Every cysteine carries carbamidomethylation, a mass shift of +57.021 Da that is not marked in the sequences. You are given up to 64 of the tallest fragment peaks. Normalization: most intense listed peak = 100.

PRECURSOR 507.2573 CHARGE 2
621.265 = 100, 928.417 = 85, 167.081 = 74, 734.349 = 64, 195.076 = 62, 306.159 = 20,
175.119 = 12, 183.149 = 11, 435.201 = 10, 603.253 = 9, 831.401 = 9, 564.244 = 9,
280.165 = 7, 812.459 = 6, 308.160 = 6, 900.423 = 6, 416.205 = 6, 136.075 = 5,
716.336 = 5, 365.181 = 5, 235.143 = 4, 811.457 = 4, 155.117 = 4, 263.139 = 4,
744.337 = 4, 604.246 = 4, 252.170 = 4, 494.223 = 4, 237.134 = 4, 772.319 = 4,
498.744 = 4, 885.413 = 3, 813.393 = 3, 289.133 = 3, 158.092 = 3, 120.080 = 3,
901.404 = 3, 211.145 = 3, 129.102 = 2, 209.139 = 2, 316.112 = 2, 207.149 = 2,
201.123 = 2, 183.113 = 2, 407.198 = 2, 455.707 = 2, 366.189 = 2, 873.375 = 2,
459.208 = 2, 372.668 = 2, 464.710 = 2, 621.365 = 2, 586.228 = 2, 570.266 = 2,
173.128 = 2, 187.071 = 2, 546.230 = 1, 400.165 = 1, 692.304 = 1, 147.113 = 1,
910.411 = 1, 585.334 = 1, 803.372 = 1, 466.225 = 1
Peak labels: 175.119 (y1 +R); 306.159 (y2 +M); 435.201 (y3 +E); 564.244 (y4 +E); 621.265 (y5 +G); 734.349 (y6 +L); 831.401 (y7 +P); 416.205 (y7 2+); 900.423 (y8 +S(-18.01)); 183.113 (b2 +LS(-18.01)); 280.165 (b3 +P); 158.092 (y1-NH3); 289.133 (y2-NH3); 546.230 (y4-H2O); 603.253 (y5-H2O); 716.336 (y6-H2O); 813.393 (y7-H2O); 407.198 (y7-H2O 2+); 155.117 (a2); 252.170 (a3); 498.744 (precursor-NH3 2+); 167.081 (S(-18.01)P internal); 183.149 (PL-CO internal); 187.071 (GE internal); 211.145 (PL internal); 316.112 (GEE internal)
Proposed peptide: LS(-18.01)PLGEEMR (good, 85%)
Modifications: dehydration on S2
Error: -1.1 ppm
Share of listed intensity explained: 60%
Bonds covered: 8 of 8
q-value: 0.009
Protein: Apolipoprotein A-I (APOA1, P02647)
Measured neutral mass: 1012.500 Da
Residues whose order the peaks leave open: none

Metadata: The origin of the sample is Homo sapiens. Enzymatic digestion was performed using trypsin. The peptide ions were fragmented by HCD; the mass spectrometer was LTQ Orbitrap Elite.